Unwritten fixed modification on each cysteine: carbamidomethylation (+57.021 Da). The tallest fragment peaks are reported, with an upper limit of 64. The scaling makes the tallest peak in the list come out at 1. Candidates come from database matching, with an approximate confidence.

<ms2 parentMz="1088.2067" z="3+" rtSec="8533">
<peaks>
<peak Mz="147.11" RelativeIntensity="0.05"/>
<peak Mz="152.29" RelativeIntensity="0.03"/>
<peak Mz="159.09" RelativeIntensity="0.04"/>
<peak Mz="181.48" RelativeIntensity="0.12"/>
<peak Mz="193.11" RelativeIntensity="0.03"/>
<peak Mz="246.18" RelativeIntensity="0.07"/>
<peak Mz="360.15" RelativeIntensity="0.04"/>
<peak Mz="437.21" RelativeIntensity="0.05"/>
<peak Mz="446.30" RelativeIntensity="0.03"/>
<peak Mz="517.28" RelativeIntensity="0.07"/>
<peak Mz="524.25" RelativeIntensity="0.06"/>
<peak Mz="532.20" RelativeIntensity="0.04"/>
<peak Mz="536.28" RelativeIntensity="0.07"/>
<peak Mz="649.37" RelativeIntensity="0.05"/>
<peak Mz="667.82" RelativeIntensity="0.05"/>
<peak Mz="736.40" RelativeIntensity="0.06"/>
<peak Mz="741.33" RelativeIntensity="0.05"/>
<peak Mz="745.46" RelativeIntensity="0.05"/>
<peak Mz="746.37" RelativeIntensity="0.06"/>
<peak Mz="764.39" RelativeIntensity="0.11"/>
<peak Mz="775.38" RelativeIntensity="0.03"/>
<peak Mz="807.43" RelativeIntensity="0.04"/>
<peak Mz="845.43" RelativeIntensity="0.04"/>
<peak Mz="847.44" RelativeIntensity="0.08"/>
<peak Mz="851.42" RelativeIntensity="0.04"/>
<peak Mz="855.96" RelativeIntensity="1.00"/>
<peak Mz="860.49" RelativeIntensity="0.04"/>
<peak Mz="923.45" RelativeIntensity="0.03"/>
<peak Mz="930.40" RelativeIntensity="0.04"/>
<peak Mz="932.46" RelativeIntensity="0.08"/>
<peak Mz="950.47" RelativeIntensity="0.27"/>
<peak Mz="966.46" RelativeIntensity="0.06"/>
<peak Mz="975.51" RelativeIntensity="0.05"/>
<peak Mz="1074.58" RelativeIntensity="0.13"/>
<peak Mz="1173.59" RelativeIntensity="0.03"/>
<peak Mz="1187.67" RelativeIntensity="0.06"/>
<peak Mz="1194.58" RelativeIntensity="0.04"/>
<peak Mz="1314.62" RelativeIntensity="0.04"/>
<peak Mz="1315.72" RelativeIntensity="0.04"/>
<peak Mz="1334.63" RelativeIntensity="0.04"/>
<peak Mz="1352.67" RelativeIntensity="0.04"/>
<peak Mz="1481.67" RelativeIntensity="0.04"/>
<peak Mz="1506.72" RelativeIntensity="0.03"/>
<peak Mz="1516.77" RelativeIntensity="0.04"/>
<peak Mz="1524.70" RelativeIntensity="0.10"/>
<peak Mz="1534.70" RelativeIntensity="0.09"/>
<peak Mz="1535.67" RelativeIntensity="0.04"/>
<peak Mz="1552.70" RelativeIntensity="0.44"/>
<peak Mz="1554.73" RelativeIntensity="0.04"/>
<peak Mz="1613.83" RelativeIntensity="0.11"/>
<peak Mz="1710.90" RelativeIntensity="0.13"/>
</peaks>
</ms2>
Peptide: EGIHVLDWPFDDGAPPSNQIVDDWLSLVK
Confidence: confident
Alternative assignments: -
Modified residues: none | Monoisotopic mass: 3261.5982 Da | Mass error: +0.0 ppm | Cleavages seen: 18 of 28 | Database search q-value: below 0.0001 | Source protein: Protein tyrosine phosphatase type IVA 1 (PTP4A1, Q93096) | Protein's organism: Homo sapiens | Order not shown by the fragments: E1-H4, P9-F10, D11-G13, P16-N18, W24-L25, S26-L27
Peaks accounted for:
mz,ion
147.11,y1
159.09,immonium W
246.18,y2
360.15,int(PFD)
437.21,b4
446.30,y4
532.20,int(PFDDG)
536.28,b5
649.37,b6
736.40,a7
741.33,b13++
745.46,y6
746.37,b7-H2O
764.39,b7
807.43,y14++
847.44,y15-NH3++
855.96,y15++
860.49,y7
932.46,b8-H2O
950.47,b8
975.51,y8
1074.58,y9
1187.67,y10
1194.58,b10
1315.72,y11
1481.67,b13
1524.70,a14
1534.70,b14-H2O
1552.70,b14
1613.83,y14
1710.90,y15

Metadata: The sample was sourced from Homo sapiens. Experimental condition: strain: HEK293T; material: cells; genotype: overexpression of FLAG-tagged LARS; extract: anti-FLAG affinity purification, in-gel digest of LARS band. The protease used was trypsin. The experiment used Orbitrap Eclipse as its mass spectrometer.